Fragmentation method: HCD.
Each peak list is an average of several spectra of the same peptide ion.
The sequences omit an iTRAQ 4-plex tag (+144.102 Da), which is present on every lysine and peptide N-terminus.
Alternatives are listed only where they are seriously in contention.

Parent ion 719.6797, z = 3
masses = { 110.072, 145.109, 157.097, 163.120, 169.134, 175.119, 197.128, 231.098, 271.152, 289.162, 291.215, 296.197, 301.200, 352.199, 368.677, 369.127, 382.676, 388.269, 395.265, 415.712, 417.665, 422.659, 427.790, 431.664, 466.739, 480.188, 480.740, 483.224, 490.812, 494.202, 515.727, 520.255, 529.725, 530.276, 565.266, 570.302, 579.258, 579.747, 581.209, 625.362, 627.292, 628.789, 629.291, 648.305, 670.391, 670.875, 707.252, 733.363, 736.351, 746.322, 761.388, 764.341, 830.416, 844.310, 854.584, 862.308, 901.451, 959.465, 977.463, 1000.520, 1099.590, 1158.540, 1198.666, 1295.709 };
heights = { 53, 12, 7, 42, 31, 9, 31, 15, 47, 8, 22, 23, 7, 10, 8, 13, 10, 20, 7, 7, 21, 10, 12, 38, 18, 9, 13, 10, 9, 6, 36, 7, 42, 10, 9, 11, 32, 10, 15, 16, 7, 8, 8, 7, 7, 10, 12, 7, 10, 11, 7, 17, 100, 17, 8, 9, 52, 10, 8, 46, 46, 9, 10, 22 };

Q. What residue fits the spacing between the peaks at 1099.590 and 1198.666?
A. The spacing of 99.076 matches valine (V), whose residue mass is 99.068.

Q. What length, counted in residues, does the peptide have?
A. 20 amino acid residues.

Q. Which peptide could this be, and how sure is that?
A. GS[Phospho]PDGSHPVVVAPYSGGPPR [secure]

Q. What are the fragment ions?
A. 110.072 is imm(H) | 145.109 is tag ion | 169.134 is internal PV-CO | 175.119 is y1 | 197.128 is internal PV | 271.152 is b2-H3PO4 | 296.197 is internal PVV | 352.199 is y3-NH3 | 369.127 is b2 | 382.676 is b7-H3PO4(2+) | 395.265 is internal PVVV | 415.712 is y8(2+) | 422.659 is b7-H2O(2+) | 431.664 is b7(2+) | 480.188 is b8(2+) | 480.740 is b9-H3PO4(2+) | 494.202 is internal PDGSH | 529.725 is b9(2+) | 530.276 is b10-H3PO4(2+) | 570.302 is y6 | 579.258 is b10(2+) | 581.209 is b4 | 627.292 is b6-H3PO4 | 628.789 is b11(2+) | 629.291 is b11(2+) iso1 | 707.252 is b6-H2O | 733.363 is y7 | 764.341 is b7-H3PO4 | 830.416 is y8 | 844.310 is b7-H2O | 901.451 is y9 | 1000.520 is y10 | 1099.590 is y11 | 1198.666 is y12 | 1295.709 is y13

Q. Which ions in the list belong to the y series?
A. y1, y6, y7, y8, y9, y10, y11, y12 and y13.

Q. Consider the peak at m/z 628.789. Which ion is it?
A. m/z 628.789 is b11(2+): the first 11 residues (GSPDGSHPVVV), charge 2+.

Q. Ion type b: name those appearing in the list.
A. b2, b4, b7, b8, b9, b10 and b11.

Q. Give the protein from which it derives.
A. Krueppel-like factor 4 (Klf4, Q60793), residues 250 to 269.